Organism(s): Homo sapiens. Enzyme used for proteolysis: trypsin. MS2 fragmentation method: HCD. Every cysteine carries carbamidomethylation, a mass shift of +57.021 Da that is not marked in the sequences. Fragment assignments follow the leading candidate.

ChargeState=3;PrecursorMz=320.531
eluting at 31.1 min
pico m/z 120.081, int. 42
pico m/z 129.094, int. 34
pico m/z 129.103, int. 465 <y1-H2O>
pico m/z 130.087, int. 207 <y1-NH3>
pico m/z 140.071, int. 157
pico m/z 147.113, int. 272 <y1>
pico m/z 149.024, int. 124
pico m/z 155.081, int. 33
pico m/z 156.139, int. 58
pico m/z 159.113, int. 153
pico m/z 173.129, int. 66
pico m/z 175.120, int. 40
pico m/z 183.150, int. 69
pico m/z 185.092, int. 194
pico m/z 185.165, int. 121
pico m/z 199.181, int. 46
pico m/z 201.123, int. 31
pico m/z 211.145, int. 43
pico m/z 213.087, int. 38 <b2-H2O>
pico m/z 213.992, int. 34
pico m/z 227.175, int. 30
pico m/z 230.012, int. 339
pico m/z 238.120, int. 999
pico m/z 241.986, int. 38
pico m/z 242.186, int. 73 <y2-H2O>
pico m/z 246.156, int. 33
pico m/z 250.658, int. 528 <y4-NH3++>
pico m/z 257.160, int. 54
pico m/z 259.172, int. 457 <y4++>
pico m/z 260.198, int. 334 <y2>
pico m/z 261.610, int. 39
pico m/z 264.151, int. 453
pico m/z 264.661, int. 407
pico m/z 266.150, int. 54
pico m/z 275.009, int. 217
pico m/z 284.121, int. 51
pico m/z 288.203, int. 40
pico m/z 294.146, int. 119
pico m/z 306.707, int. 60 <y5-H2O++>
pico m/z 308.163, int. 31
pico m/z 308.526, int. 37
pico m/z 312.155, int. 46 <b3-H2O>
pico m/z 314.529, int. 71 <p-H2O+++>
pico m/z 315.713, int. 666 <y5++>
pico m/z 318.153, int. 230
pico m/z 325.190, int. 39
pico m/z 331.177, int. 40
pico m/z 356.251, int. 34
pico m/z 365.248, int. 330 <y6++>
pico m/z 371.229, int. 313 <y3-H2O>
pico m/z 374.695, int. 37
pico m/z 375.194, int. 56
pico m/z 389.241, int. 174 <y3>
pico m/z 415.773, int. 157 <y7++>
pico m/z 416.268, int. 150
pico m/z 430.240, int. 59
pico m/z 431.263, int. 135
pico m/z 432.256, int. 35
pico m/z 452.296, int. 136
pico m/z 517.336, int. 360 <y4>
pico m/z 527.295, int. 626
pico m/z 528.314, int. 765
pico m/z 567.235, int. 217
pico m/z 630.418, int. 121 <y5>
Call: ETVIKELK
Estimated confidence: 99%
Modifications: none
Molecular formula: C43H78N10O14
Protein: Dynactin subunit 1 (DCTN1, Q14203)
Protein positions: 949-956
Measured neutral mass: 958.571 Da